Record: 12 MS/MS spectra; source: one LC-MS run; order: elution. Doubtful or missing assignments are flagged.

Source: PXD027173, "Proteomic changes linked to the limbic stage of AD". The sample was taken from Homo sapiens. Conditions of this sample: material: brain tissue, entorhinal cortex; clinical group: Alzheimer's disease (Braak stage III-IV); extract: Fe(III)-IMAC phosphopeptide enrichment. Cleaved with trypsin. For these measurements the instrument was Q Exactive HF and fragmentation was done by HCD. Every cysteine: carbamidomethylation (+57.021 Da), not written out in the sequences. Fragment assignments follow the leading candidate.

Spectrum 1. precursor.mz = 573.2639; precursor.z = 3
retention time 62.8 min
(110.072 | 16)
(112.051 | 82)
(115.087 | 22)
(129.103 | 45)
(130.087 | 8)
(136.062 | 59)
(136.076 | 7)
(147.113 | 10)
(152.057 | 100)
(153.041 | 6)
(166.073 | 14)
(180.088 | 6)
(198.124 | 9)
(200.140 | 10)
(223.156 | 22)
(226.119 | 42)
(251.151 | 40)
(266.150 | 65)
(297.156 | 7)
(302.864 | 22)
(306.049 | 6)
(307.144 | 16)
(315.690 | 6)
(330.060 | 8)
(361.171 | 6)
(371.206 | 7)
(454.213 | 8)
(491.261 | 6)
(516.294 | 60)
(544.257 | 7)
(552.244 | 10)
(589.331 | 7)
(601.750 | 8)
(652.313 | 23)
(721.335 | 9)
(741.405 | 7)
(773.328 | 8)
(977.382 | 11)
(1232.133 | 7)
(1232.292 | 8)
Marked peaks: {"147.113": "y1", "307.144": "y2", "454.213": "y3", "652.313": "y5", "977.382": "y8", "601.750": "y10(2+)", "251.151": "b2", "516.294": "b5", "741.405": "b7", "371.206": "b7(2+)", "129.103": "y1-H2O", "130.087": "y1-NH3", "721.335": "y6-H3PO4", "361.171": "y6-H3PO4(2+)", "223.156": "a2", "266.150": "internal PPA", "297.156": "internal APQ", "491.261": "internal PPAPQ", "110.072": "immonium H"}
Ranked matches:
* HIPPAPQASS(ph)PTFCK [95%]
Elemental formula: C73H113N20O24PS

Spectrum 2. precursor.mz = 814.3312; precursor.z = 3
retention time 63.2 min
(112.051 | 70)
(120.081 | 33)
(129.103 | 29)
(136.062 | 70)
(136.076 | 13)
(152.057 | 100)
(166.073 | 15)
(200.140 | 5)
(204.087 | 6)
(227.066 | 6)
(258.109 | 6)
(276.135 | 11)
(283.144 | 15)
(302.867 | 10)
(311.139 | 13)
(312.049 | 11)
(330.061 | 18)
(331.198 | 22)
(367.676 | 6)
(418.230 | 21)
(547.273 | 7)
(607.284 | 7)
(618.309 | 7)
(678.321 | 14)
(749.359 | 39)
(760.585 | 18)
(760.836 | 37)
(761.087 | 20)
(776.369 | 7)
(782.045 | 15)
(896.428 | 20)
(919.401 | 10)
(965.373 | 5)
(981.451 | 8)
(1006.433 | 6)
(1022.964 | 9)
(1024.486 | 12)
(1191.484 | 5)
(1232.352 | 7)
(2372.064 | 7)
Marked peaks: {"331.198": "y3", "418.230": "y4", "547.273": "y5", "618.309": "y6", "919.401": "y9", "1006.433": "y10", "607.284": "b5", "678.321": "b6", "749.359": "b7", "896.428": "b8", "1024.486": "b9", "129.103": "y1-H2O", "120.081": "immonium F", "136.076": "immonium Y"}
Ranked matches:
* RTEGYAAFQEDS(ph)SGDEAESPSK [95%]
Elemental formula: C97H146N27O45P
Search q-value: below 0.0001

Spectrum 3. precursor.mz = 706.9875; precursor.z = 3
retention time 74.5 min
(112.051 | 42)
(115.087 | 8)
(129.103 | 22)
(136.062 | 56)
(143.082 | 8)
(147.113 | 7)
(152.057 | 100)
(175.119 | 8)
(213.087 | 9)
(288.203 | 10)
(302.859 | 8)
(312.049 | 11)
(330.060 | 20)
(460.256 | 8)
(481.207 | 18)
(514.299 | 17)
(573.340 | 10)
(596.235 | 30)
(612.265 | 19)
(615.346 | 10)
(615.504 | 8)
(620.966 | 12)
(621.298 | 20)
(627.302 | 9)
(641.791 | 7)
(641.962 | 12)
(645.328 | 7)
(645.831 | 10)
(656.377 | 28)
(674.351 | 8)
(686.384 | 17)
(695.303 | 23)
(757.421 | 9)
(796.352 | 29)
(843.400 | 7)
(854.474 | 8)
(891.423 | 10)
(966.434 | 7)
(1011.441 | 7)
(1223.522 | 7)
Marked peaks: {"147.113": "y1", "481.207": "y4", "596.235": "y5", "695.303": "y6", "796.352": "y7", "1011.441": "y9", "1223.522": "y11", "612.265": "y11(2+)", "143.082": "b2", "129.103": "y1-H2O", "891.423": "y17-H3PO4(2+)", "115.087": "a2", "460.256": "internal PPPPA", "573.340": "internal PPPPAL"}
Ranked matches:
* AAPPPPALT(ph)PDSQTVDSSCK [90%]
Elemental formula: C86H140N23O35PS
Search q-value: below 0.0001

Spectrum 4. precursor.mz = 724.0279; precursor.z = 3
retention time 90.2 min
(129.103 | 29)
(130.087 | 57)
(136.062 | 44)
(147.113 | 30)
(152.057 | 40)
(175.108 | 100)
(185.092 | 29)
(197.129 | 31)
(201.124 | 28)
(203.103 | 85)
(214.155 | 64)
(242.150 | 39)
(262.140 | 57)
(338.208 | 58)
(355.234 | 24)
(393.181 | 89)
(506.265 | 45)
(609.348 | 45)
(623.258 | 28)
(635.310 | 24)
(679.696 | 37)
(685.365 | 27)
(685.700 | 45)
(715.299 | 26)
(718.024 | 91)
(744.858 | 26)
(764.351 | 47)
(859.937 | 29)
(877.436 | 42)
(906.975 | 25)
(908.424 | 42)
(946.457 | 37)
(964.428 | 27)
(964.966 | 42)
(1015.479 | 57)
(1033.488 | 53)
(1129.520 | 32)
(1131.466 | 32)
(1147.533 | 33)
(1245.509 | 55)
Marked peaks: {"609.348": "y5", "964.428": "y8", "908.424": "y16(2+)", "964.966": "y17(2+)", "242.150": "b2", "355.234": "b3", "338.208": "b3-NH3", "877.436": "b16-H2O(2+)", "946.457": "b17-NH3(2+)", "214.155": "a2", "718.024": "parent-H2O(3+)"}
Ranked matches:
* QLLAEQVSSHITSS(ph)PLHSR [45%]
* QLLAEQVSSHITS(ph)SPLHSR [5%]
Localization is not certain.

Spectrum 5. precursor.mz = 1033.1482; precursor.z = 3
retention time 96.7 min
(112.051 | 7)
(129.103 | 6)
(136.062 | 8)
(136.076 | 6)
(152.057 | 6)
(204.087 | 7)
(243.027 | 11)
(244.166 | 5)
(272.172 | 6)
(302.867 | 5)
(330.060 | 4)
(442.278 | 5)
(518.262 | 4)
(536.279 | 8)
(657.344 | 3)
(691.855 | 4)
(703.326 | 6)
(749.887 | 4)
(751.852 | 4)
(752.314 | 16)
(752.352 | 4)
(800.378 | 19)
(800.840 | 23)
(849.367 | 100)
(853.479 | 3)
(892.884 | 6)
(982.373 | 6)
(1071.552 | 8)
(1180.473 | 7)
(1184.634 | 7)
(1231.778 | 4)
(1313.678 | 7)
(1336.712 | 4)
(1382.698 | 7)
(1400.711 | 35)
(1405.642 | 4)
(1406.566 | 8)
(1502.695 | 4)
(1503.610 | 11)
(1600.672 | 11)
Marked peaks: {"244.166": "y2", "982.373": "y8", "1180.473": "y10", "1406.566": "y12", "1503.610": "y13", "752.314": "y13(2+)", "1600.672": "y14", "800.840": "y14(2+)", "849.367": "y15(2+)", "892.884": "y16(2+)", "853.479": "b8", "1071.552": "b10", "536.279": "b10(2+)", "1184.634": "b11", "1313.678": "b12", "657.344": "b12(2+)", "1400.711": "b13", "129.103": "y1-H2O", "1405.642": "y13-H3PO4", "703.326": "y13-H3PO4(2+)", "1502.695": "y14-H3PO4", "751.852": "y14-H3PO4(2+)", "800.378": "y15-H3PO4(2+)", "1336.712": "b13-CH4SO", "1382.698": "b13-H2O", "691.855": "b13-H2O(2+)", "518.262": "internal PPPPE", "752.352": "y14-H3PO4(2+) M+1"}
Ranked matches:
* KAPQSLEVM(ox)AIESPPPPEPTPADCQS(ph)PK [90%]
Elemental formula: C130H210N33O48PS2
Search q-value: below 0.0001

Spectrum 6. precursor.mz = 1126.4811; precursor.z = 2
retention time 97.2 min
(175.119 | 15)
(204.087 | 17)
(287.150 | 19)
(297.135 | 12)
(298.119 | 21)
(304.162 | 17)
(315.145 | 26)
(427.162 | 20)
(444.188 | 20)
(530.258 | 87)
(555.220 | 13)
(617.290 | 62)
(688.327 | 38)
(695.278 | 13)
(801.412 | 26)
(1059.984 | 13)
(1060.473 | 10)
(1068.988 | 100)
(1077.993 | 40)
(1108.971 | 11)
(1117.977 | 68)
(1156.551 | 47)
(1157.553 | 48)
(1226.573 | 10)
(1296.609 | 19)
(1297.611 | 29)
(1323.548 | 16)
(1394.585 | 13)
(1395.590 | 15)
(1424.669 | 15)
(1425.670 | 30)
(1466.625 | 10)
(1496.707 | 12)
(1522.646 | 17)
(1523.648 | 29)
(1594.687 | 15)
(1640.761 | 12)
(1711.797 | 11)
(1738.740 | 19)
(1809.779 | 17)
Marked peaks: {"175.119": "y1", "304.162": "y2", "530.258": "y4", "617.290": "y5", "688.327": "y6", "801.412": "y7", "1156.551": "y10", "1323.548": "y11", "1394.585": "y12", "1522.646": "y14", "315.145": "b2", "444.188": "b3", "1296.609": "y12-H3PO4", "1424.669": "y14-H3PO4", "297.135": "b2-H2O", "298.119": "b2-NH3", "427.162": "b3-NH3", "555.220": "b5-NH3", "287.150": "a2", "1117.977": "parent-NH3(2+)", "1157.553": "y10 M+1", "1297.611": "y12-H3PO4 M+1", "1395.590": "y12 M+1", "1523.648": "y14 M+1"}
Ranked matches:
* QWEAGSAGAAS(ph)PEELASPEER [99%]
Elemental formula: C91H139N26O39P
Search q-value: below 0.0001

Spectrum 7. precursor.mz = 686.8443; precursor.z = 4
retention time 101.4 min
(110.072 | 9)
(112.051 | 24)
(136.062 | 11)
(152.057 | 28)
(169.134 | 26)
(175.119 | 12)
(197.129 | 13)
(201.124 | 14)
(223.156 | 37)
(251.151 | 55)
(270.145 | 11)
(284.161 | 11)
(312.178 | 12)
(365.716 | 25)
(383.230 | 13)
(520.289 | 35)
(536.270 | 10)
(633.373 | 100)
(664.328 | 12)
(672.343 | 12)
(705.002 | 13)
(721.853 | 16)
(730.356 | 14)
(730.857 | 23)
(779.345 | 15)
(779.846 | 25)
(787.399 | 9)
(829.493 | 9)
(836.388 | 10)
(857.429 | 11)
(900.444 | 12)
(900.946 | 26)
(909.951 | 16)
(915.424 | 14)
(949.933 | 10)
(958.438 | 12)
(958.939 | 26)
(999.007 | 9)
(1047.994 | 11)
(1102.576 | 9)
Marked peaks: {"175.119": "y1", "312.178": "y2", "536.270": "y4", "664.328": "y5", "1102.576": "y9", "779.345": "y13(2+)", "958.438": "y17(2+)", "251.151": "b2", "520.289": "b5", "633.373": "b6", "365.716": "b7(2+)", "829.493": "b8", "730.356": "y13-H3PO4(2+)", "949.933": "y17-NH3(2+)", "1047.994": "y19-NH3(2+)", "223.156": "a2", "169.134": "internal PV-CO", "197.129": "internal PV", "201.124": "internal LS", "270.145": "internal PTA", "284.161": "internal PVS", "383.230": "internal IPTA", "110.072": "immonium H", "730.857": "y13-H3PO4(2+) M+1", "779.846": "y13(2+) M+1", "958.939": "y17(2+) M+1"}
Ranked matches:
* HIPTALPVSGTLSSS(ph)NPDLLQSHHR [35%]
* HIPTALPVSGTLS(ph)SSNPDLLQSHHR [25%]
* HIPTALPVSGTLSS(ph)SNPDLLQSHHR [25%]
Localization is not certain.

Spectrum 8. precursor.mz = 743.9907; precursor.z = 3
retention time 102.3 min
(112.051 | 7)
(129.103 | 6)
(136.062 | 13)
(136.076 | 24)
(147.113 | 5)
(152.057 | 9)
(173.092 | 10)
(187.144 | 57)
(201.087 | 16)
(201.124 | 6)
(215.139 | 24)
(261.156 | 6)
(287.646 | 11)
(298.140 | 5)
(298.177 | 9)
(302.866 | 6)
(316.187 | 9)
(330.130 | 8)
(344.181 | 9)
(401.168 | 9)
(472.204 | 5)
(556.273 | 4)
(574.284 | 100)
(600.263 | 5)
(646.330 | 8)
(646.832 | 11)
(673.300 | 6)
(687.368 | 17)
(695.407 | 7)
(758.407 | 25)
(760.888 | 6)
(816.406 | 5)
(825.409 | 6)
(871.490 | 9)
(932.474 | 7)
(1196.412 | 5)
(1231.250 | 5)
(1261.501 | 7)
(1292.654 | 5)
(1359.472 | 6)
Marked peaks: {"147.113": "y1", "261.156": "y2", "574.284": "y5", "287.646": "y5(2+)", "687.368": "y6", "758.407": "y7", "871.490": "y8", "201.087": "b2", "330.130": "b3", "401.168": "b4", "472.204": "b5", "600.263": "b6", "1196.412": "b11", "1359.472": "b12", "129.103": "y1-H2O", "556.273": "y5-H2O", "1261.501": "b12-H3PO4", "173.092": "a2", "298.177": "internal IPS", "136.076": "immonium Y"}
Ranked matches:
* AEEAAQENAS(ph)DYLAIPSENK [90%]
* AEEAAQENASDY(ph)LAIPSENK [5%]
Localization is not certain.
Elemental formula: C90H141N24O40P
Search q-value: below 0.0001

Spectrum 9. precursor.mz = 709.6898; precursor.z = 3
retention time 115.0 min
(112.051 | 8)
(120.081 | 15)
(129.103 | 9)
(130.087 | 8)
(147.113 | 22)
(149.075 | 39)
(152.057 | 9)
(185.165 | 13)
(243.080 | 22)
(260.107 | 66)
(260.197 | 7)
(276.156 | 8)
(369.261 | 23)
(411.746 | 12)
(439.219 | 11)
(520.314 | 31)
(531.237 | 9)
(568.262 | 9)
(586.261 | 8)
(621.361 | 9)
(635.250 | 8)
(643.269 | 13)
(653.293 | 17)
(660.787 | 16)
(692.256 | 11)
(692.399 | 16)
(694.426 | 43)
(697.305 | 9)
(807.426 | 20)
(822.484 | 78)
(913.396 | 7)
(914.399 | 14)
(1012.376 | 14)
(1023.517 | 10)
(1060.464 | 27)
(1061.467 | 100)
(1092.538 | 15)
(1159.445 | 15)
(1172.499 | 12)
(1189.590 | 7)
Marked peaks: {"147.113": "y1", "260.197": "y2", "520.314": "y4", "621.361": "y5", "692.399": "y6", "807.426": "y7", "653.293": "y11(2+)", "369.261": "b3", "694.426": "b6", "822.484": "b7", "411.746": "b7(2+)", "129.103": "y1-H2O", "130.087": "y1-NH3", "1023.517": "y9-H3PO4", "185.165": "a2", "120.081": "immonium F"}
Ranked matches:
* VIRPLDQPSS(ph)FDATPYIK [70%]
* VIRPLDQPS(ph)SFDATPYIK [25%]
Localization is not certain.

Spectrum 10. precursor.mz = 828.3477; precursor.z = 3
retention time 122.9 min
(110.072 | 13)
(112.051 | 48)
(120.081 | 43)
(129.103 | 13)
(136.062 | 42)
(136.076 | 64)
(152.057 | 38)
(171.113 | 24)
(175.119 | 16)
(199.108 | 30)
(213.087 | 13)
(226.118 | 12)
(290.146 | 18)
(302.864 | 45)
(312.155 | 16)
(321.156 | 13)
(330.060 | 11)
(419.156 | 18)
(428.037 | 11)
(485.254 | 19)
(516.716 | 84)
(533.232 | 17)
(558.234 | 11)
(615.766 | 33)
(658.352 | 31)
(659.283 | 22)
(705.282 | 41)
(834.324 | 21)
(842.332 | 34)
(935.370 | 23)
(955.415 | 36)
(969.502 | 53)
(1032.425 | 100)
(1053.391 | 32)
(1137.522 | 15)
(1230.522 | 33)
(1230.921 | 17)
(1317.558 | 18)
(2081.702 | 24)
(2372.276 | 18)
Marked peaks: {"175.119": "y1", "290.146": "y2", "533.232": "y4", "705.282": "y6", "834.324": "y7", "935.370": "y8", "1032.425": "y9", "516.716": "y9(2+)", "1230.522": "y11", "615.766": "y11(2+)", "1317.558": "y12", "659.283": "y12(2+)", "419.156": "b4", "1053.391": "b9", "558.234": "y10-H2O(2+)", "1137.522": "y21-H3PO4(2+)", "842.332": "b8-H3PO4", "955.415": "b9-H3PO4", "171.113": "internal PT-CO", "199.108": "internal PT", "226.118": "internal PQ", "136.076": "immonium Y"}
Ranked matches:
* (pyro)-QSYGES(ph)PQLLSPTPTEGDQDDR [98%]
Elemental formula: C100H152N27O45P
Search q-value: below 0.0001

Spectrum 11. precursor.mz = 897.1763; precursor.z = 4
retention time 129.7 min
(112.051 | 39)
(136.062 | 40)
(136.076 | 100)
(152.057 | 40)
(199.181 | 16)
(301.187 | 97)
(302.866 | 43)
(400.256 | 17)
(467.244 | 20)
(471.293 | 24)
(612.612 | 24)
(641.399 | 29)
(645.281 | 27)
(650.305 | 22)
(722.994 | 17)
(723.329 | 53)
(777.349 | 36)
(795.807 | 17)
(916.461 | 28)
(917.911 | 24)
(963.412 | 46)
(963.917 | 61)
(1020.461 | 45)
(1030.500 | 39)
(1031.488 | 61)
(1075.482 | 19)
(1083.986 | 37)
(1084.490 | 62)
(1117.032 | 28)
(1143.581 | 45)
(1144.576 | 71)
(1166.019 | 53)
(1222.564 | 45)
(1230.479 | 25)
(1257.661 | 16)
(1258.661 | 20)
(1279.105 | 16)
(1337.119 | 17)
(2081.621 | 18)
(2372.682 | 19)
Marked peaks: {"301.187": "y3", "400.256": "y4", "471.293": "y5", "641.399": "y7", "1030.500": "y10", "1143.581": "y11", "645.281": "b11(2+)", "963.412": "b17(2+)", "1083.986": "b19(2+)", "722.994": "b19(3+)", "777.349": "b20(3+)", "1075.482": "b19-NH3(2+)", "136.076": "immonium Y", "963.917": "b17(2+) M+1", "1084.490": "b19(2+) M+1"}
Ranked matches:
* DPDSSKT(ph)PPQRPPPQGCLQYILDCNGIAVGPK [50%]
* DPDS(ph)SKTPPQRPPPQGCLQYILDCNGIAVGPK [20%]
* DPDSS(ph)KTPPQRPPPQGCLQYILDCNGIAVGPK [15%]
Localization is not certain.

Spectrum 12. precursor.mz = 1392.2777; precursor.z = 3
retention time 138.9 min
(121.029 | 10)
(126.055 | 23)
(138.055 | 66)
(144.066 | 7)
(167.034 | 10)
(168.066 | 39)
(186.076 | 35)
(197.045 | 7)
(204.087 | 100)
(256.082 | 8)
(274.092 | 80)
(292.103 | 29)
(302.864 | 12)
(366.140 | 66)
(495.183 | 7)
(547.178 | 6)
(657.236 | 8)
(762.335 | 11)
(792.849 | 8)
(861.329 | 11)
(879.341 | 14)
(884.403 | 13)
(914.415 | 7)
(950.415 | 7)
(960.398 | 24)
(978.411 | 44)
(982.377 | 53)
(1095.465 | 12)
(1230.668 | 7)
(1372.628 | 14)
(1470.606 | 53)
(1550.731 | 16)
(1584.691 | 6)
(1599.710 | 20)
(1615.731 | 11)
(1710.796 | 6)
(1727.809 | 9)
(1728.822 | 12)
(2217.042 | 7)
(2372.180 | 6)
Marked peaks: {"982.377": "y8", "1095.465": "y9", "1470.606": "y12", "879.341": "b8", "978.411": "b9", "495.183": "y4-NH3", "884.403": "y8-H3PO4", "1372.628": "y12-H3PO4", "861.329": "b8-H2O", "914.415": "b9-CH4SO", "960.398": "b9-H2O", "1599.710": "b15-CH4SO", "950.415": "a9"}
Ranked matches:
* SESGEEM(ox)LVPFQDTPVEVEQNTELPDYLPEDES(ph)PTK [55%]